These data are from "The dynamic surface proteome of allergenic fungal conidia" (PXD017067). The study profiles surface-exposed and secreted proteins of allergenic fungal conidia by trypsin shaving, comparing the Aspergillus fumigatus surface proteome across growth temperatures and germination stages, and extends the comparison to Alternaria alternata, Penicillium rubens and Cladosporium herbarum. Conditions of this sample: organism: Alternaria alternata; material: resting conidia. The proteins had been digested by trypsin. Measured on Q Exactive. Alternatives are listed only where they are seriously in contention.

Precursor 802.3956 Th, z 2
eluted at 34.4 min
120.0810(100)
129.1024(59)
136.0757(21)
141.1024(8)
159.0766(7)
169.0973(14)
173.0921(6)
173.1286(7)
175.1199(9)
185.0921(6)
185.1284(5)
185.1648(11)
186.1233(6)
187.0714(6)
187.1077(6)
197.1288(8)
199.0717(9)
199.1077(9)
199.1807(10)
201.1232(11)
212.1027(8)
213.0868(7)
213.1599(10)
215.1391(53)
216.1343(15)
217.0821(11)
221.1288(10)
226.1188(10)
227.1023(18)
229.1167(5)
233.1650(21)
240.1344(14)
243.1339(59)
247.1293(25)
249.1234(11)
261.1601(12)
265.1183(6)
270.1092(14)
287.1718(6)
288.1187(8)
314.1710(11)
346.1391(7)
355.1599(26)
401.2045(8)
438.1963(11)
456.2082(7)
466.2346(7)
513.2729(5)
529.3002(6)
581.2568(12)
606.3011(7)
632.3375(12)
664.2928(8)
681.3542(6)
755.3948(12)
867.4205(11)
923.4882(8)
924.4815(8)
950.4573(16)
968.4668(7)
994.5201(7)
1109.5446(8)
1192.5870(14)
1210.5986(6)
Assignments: 247.13 = y2 | 243.13 = b2 | 314.17 = b3 | 401.20 = b4 | 529.30 = b5 | 755.39 = b7 | 923.49 = b9 | 994.52 = b10 | 1109.54 = b11 | 1210.60 = b12 | 229.12 = y2-18 | 1192.59 = b12-18 | 215.14 = a2 | 240.13 = internal PAA | 270.11 = internal EAS-18 | 287.17 = internal ASK | 288.12 = internal EAS | 355.16 = internal PAAD | 456.21 = internal PAADT | 581.26 = internal PEPAAD | 120.08 = immonium F
First choice: LEASKPEPAADTFLD, secure, 99%
PTMs: none
Elemental formula: C71H110N16O26
Cleavages seen: 10 of 14
Protein: 60S ribosomal protein (AA0117_g3753, A0A177DWF9)
Neutral mass: 1602.777 Da
Order taken from the database: L1-E2, P6-E7, P8-A9, L14-D15